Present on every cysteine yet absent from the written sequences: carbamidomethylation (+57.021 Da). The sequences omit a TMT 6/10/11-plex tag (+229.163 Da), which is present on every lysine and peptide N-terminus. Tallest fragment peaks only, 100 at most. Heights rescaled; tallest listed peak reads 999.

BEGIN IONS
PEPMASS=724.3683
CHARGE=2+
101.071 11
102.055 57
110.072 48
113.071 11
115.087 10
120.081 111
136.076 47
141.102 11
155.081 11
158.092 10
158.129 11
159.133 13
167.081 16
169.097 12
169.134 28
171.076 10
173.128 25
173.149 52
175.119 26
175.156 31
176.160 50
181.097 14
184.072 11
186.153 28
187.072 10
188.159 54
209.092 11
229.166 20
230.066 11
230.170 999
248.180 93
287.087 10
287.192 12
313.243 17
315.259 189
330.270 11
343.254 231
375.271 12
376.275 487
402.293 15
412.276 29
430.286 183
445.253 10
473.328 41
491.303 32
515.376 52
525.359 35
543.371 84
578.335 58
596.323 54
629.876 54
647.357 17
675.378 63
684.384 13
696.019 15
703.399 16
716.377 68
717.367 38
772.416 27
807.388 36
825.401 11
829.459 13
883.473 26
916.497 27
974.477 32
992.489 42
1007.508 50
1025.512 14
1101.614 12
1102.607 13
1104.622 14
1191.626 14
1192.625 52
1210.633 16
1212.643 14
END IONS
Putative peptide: ISICS(+79.97)SDK - 95%
Chemical formula: C52[13C]8H105N12[15N]2O22PS | Share of listed intensity explained: 64% | Backbone bonds with an ion: 7 of 7 | Source protein: Histone deacetylase 1 (HDAC1, Q13547) | Species: Homo sapiens | Neutral mass: 1446.722 Da | Order taken from the database: none
Marked peaks:
intact tag: 230.170
a1: 315.259
b1: 343.254
y1: 376.275
a2: 402.293
b2-H2O: 412.276
b2: 430.286
y2: 491.303
a3: 515.376
b3-H2O: 525.359
b3: 543.371
y3: 578.335
y4-H3PO4: 647.357
p-H3PO4²⁺: 675.378
b4: 703.399
b5-H3PO4: 772.416
y5-H3PO4: 807.388
b7-H3PO4: 974.477
y7-H3PO4: 1007.508

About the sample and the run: The sample was obtained from Homo sapiens. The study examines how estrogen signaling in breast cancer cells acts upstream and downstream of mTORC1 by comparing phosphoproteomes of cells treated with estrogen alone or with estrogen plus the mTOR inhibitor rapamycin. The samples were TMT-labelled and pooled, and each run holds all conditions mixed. Run on Q Exactive.